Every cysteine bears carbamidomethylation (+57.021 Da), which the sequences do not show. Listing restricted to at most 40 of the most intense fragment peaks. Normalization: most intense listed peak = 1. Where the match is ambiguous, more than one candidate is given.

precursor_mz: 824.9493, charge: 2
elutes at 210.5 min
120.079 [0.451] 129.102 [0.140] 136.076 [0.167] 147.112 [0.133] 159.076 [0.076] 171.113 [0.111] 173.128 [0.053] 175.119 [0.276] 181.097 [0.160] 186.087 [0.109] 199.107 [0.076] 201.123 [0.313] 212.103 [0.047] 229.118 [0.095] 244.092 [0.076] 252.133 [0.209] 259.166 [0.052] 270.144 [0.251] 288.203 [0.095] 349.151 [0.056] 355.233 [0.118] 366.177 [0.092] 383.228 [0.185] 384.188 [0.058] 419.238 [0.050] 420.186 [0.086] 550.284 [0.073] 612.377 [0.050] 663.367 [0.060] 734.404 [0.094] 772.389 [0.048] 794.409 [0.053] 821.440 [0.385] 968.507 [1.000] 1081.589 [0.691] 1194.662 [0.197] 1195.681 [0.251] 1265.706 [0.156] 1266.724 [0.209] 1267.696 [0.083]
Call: ANPTALLFSAIMMLR 99%
Calculated monoisotopic mass: 1647.8841 Da | Precursor mass error: -0.0 ppm | Intensity explained: 68% | Bonds covered: 10 of 14 | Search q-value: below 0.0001 | Organism: Schistosoma mansoni | Order taken from the database: A1-N2, P3-T4, A5-L6
Peaks accounted for:
120.079 [0.451](Imm-F) 129.102 [0.140](unassigned) 136.076 [0.167](unassigned) 147.112 [0.133](unassigned) 159.076 [0.076](int(SA)) 171.113 [0.111](int(PT-CO)) 173.128 [0.053](unassigned) 175.119 [0.276](y1) 181.097 [0.160](int(PT-H2O)) 186.087 [0.109](b2) 199.107 [0.076](int(PT)) 201.123 [0.313](unassigned) 212.103 [0.047](int(NP)) 229.118 [0.095](unassigned) 244.092 [0.076](unassigned) 252.133 [0.209](int(PTA-H2O)) 259.166 [0.052](unassigned) 270.144 [0.251](int(PTA)) 288.203 [0.095](y2) 349.151 [0.056](unassigned) 355.233 [0.118](unassigned) 366.177 [0.092](b4-H2O) 383.228 [0.185](int(PTAL)) 384.188 [0.058](b4) 419.238 [0.050](unassigned) 420.186 [0.086](unassigned) 550.284 [0.073](y4) 612.377 [0.050](unassigned) 663.367 [0.060](y5) 734.404 [0.094](y6) 772.389 [0.048](unassigned) 794.409 [0.053](unassigned) 821.440 [0.385](y7) 968.507 [1.000](y8) 1081.589 [0.691](y9) 1194.662 [0.197](unassigned) 1195.681 [0.251](unassigned) 1265.706 [0.156](y11) 1266.724 [0.209](unassigned) 1267.696 [0.083](unassigned)

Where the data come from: Organism(s): Schistosoma mansoni. The enzyme used for digestion was trypsin.